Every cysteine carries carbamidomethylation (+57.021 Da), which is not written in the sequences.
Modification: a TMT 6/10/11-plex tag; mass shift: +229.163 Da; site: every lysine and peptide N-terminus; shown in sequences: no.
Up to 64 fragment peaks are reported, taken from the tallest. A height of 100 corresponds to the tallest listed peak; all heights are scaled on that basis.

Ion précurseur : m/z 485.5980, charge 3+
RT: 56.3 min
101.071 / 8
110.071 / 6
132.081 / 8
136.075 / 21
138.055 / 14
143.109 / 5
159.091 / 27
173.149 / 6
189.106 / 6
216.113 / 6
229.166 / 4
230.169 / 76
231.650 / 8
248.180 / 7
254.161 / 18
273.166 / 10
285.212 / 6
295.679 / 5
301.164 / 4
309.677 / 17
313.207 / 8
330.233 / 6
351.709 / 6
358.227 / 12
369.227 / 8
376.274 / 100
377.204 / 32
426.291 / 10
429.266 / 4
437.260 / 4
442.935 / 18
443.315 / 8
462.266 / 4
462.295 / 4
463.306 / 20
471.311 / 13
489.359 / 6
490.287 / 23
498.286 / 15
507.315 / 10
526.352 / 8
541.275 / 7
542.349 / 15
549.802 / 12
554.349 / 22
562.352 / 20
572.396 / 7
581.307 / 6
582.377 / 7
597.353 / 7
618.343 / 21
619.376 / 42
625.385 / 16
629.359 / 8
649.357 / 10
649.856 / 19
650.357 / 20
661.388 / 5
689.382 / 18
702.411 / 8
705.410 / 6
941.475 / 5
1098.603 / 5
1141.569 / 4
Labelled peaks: y1 = 376.274, y2 = 562.352, y3 = 619.376, b1 = 377.204, b2 = 490.287, b3 = 618.343, b4 = 689.382, y2-NH3++ = 273.166, y4-CH4SO = 702.411, b2-CH4SO = 426.291, b3-CH4SO = 554.349, b4-CH4SO = 625.385, a2 = 462.295, a4 = 661.388, immonium Q = 101.071, immonium W = 159.091, tag ion = 230.169
Top candidate: M(ox)LQAM(ox)GWK
Conf.: 99%
Also possible: n/a
PTMs: oxidation on M1 and oxidation on M5; Molecular formula: C59[13C]8H109N13[15N]2O16S2; Calculated monoisotopic mass: 1453.7827 Da; Mass error: -7.2 ppm; Matched intensity: 51%; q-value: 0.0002

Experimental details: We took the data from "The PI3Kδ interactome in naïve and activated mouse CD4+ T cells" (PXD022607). The origin of the sample is Mus musculus. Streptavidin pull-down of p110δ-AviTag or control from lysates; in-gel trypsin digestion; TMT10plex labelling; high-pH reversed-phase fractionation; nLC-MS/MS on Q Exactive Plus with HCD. Sample details: material: CD4+ T cell blasts; extract: streptavidin affinity purification; mixed: p110δ-AviTag vs control pull-down, unstimulated vs TCR-stimulated. Protein cleavage by trypsin. Tandem mass spectra were obtained on Q Exactive Plus by means of HCD fragmentation.